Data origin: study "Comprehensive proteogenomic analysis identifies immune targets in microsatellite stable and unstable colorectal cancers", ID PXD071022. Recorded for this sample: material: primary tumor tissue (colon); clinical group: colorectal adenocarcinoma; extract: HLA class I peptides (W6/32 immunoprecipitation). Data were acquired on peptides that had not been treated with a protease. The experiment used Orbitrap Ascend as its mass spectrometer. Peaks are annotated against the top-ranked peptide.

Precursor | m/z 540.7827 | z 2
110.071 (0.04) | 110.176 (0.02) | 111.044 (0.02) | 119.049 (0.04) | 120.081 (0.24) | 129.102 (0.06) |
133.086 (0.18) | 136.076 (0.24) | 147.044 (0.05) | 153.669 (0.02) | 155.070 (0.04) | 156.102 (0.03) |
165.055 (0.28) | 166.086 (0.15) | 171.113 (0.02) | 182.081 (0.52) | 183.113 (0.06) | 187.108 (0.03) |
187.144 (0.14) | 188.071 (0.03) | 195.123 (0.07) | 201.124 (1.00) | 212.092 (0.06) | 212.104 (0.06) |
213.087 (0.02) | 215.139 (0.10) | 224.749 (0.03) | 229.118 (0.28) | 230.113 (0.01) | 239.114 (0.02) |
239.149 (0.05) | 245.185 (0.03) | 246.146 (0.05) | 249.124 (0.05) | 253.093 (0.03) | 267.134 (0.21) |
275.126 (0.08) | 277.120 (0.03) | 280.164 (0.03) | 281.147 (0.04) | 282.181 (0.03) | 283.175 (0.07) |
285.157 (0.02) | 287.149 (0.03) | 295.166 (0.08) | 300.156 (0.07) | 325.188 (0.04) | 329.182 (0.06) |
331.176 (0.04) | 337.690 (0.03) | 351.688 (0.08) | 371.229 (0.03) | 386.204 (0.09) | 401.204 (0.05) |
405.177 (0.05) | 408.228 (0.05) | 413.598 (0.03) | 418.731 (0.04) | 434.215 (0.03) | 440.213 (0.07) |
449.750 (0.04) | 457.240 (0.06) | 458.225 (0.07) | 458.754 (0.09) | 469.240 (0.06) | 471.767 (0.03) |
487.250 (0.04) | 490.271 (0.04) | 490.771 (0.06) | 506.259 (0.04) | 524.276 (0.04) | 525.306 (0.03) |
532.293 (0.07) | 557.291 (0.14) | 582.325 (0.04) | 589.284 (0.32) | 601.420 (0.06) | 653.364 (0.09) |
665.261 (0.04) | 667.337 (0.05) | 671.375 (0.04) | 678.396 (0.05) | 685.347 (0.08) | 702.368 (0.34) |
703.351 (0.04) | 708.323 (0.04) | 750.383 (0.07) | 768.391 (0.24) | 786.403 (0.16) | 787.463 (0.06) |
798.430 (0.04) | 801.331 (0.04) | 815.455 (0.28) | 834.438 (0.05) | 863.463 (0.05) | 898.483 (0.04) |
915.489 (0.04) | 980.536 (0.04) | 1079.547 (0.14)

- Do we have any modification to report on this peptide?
  No modifications to list.

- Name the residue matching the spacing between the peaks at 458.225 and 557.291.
  Taking the difference yields 99.066, in agreement with valine (V), residue mass 99.068.

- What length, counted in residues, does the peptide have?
  Number of residues: 10.

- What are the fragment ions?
  182.081 [y1+ +Y]; 295.166 [y2+ +L]; 524.276 [y4+ +QT]; 229.118 [b2+ +DI]; 300.156 [b3+ +A]; 401.204 [b4+ +T]; 458.225 [b5+ +G]; 557.291 [b6+ +V]; 685.347 [b7+ +Q]; 786.403 [b8+ +T]; 506.259 [y4-H2O+]; 834.438 [y8-H2O+]; 440.213 [b5-H2O+]; 667.337 [b7-H2O+]; 768.391 [b8-H2O+]; 201.124 [a2+]; 212.104 [int ATG-H2O]; 230.113 [int ATG]; 285.157 [int GVQ]; 329.182 [int VQT]; 386.204 [int TGVQ]; 136.076 [imm. Y]

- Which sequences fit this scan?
  DIATGVQTLY
Match confidence: almost certain, 99%
Other candidates: none

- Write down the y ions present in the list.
  y1, y2 and y4.